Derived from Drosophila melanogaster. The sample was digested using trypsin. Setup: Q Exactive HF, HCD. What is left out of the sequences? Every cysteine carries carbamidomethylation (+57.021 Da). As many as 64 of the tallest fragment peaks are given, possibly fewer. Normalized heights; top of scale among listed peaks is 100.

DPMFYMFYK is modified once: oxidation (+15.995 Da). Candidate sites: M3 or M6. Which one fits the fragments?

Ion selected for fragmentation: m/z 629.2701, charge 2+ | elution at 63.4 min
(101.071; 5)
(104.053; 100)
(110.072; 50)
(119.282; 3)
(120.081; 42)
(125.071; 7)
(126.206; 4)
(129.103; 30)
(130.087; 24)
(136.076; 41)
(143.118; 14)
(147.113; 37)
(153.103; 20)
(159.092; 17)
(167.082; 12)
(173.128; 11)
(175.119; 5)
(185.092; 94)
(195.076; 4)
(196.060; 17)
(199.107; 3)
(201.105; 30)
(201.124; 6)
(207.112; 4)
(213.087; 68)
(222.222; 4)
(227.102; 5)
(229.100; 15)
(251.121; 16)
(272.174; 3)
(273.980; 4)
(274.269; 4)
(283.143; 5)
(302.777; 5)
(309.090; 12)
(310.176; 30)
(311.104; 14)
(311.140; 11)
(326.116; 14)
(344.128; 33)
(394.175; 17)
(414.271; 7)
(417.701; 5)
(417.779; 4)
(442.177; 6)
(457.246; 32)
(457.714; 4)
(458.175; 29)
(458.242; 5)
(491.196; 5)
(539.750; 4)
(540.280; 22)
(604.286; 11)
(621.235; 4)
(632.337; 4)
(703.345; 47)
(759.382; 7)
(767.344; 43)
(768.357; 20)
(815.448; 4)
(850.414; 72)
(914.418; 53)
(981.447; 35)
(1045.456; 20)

The ions b3+ at 344.128, y5+ at 767.344 and y6+ at 914.418 fit M6 and not M3. M6 bears the modification, and the peptide is DPMFYM(+15.99)FYK.

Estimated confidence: 99%
Interpreted peaks: 104.053: imm. M; 185.092: a2+; 850.414: y6-CH4SO+; 213.087: b2+; 914.418: y6+; 703.345: y5-CH4SO+; 767.344: y5+; 120.081: imm. F; 136.076: imm. Y; 147.113: y1+; 344.128: b3+; 457.246: y3+; 129.103: y1-H2O+; 201.105: internal PM-CO; 310.176: y2+; 458.175: internal FYM(+15.99); 130.087: y1-NH3+; 540.280: y4-CH4SO+; 1045.456: y7+; 229.100: internal PM; 326.116: b3-H2O+; 311.104: internal YM(+15.99); 604.286: y4+; 311.140: internal FY; 442.177: internal MFY; 283.143: internal FY-CO; 491.196: b4+; 195.076: b2-H2O+; 457.714: y6++; 621.235: internal YM(+15.99)FY